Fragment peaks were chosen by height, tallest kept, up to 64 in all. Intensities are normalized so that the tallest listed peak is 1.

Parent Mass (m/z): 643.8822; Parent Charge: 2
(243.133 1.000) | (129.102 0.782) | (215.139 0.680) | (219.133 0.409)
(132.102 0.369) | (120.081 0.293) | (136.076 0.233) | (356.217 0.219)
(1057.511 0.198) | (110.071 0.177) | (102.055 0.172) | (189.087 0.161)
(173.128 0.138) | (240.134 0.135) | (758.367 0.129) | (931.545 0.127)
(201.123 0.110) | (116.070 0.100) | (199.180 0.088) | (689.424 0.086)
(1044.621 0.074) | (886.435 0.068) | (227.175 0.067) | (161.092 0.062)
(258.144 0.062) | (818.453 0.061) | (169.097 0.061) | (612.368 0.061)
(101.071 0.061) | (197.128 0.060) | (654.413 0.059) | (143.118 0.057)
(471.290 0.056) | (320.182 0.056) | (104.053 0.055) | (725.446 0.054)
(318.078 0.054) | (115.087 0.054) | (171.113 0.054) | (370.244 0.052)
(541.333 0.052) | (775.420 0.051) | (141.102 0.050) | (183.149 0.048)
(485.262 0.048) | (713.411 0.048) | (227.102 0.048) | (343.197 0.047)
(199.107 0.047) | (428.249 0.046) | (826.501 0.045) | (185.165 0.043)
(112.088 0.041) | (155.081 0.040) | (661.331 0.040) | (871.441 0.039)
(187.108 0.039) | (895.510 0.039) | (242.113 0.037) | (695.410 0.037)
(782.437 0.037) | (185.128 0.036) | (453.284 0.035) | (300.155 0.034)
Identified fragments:
132.102,y1
219.133,y2
320.182,y3
689.424,y7
818.453,y8
931.545,y9
1044.621,y10
243.133,b2
356.217,b3
201.123,y2-H2O
215.139,a2
143.118,internal GL-CO
161.092,internal TS-CO
171.113,internal GL
185.128,internal LA
189.087,internal TS
199.180,internal IL-CO
227.175,internal IL
240.134,internal EK-H2O
258.144,internal EK
343.197,internal GLAT
370.244,internal KGLA
428.249,internal LEKG
485.262,internal EILE
102.055,immonium E
Best hit: LEILEKGLATSL
Reliability: 0.99
Modified residues: none; Bonds covered: 7 of 11; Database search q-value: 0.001; From protein: Spartin (SPART, Q8N0X7); Observed mass: 1285.750 Da; Residues the ladder does not order: L1-E2, K6-A9

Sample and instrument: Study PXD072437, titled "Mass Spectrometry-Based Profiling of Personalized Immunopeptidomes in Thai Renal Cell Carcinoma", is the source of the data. The sample was sourced from Homo sapiens. Experimental condition: material: kidney tumour tissue; clinical group: renal cell carcinoma; extract: HLA class I immunopeptides (W6/32 immunoprecipitation); fraction: 7. No enzymatic digestion preceded the measurement of these peptides. Spectra from Q Exactive HF.